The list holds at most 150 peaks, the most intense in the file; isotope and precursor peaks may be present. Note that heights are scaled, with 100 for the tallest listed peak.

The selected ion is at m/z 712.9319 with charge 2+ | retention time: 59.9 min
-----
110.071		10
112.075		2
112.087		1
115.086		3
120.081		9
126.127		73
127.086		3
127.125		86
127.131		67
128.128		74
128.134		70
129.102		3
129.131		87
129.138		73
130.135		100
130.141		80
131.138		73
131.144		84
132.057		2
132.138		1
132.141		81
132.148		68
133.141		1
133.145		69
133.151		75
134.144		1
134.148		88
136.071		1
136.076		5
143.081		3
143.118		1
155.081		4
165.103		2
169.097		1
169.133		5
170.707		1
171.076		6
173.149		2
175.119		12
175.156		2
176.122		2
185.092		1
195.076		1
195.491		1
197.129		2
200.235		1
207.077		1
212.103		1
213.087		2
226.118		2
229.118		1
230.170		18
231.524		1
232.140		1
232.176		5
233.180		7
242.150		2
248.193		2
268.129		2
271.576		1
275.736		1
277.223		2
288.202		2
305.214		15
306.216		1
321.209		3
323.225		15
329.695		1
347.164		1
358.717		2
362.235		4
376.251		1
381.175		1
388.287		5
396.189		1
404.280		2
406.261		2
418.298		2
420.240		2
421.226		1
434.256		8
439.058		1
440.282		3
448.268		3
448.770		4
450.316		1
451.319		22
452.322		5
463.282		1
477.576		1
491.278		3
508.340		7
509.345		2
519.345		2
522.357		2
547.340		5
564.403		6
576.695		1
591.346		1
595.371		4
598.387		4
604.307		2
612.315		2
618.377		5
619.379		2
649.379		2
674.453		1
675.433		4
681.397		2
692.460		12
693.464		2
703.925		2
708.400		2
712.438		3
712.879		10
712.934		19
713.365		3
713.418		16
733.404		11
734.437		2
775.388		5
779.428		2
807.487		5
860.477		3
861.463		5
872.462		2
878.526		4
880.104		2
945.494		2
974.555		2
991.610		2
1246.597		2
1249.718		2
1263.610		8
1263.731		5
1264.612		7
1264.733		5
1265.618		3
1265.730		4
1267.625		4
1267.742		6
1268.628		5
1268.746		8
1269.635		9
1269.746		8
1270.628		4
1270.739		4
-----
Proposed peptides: {"(tmtpro)-ELAN(deam)QLK(tmtpro)": "99%"}
Modified residues: a TMTpro tag on the N-terminus, deamidation on N4 and a TMTpro tag on K7
Elemental formula: C51[13C]14H111N11[15N]4O19
Mass error: -2.8 ppm
Source protein: Urea transporter 1 (SLC14A1, Q13336)
Protein's organism: Homo sapiens
Observed mass: 1423.849 Da
Fragment assignments: 451.32 y1 +K(tmtpro), 564.40 y2 +L, 692.46 y3 +Q, 807.49 y4 +N(deam), 878.53 y5 +A, 991.61 y6 +L, 434.26 b1 +(tmtpro)-E, 547.34 b2 +L, 618.38 b3 +A, 733.40 b4 +N(deam), 861.46 b5 +Q, 974.56 b6 +L, 674.45 y3-H2O, 675.43 y3-NH3, 406.26 a1, 519.35 a2, 703.93 p-H2O^2, 712.93 p^2, 305.21 cleaved tag, 126.13 reporter ion, 127.13 reporter ion, 127.13 reporter ion, 128.13 reporter ion, 128.13 reporter ion, 129.13 reporter ion, 129.14 reporter ion, 130.14 reporter ion, 130.14 reporter ion, 131.14 reporter ion, 131.14 reporter ion, 132.14 reporter ion, 132.14 reporter ion, 132.15 reporter ion, 133.14 reporter ion, 133.15 reporter ion, 133.15 reporter ion, 134.14 reporter ion, 134.15 reporter ion, 306.22 cleaved tag+i, 452.32 y1+i, 619.38 b3+i, 693.46 y3+i

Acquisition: The sample originates from Homo sapiens. The peptides come from proteins digested with trypsin. Setup: Orbitrap Exploris 480, HCD.